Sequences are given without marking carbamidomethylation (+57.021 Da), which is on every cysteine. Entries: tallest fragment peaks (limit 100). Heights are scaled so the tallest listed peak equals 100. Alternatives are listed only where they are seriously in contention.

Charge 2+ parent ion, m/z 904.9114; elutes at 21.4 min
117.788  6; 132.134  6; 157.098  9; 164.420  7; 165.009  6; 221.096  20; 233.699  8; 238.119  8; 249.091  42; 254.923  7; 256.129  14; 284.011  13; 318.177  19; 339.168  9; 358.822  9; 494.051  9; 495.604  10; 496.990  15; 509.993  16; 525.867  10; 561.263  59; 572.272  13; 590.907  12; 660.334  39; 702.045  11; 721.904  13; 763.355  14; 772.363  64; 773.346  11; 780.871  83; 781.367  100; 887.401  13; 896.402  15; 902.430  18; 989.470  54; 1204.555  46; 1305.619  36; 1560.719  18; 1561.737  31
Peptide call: M[Oxidation]TPSATSQSNQVNENGK 99%
Mods: oxidation on M1; Error: +4.2 ppm; Bond coverage: 8 of 16; Species: Homo sapiens
Fragment matches:
mz,ion
221.096,a2
238.119,PSA-H2O internal
249.091,b2
256.129,PSA internal
318.177,y3
561.263,y5
572.272,PSATSQ internal
660.334,y6
772.363,y15-NH3++
780.871,y15++
781.367,y15++ 13C
896.402,parent-NH3++
902.430,y8
989.470,y9
1204.555,y11
1305.619,y12
1560.719,y15

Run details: The origin of the sample is Homo sapiens. Ions fragmented via HCD.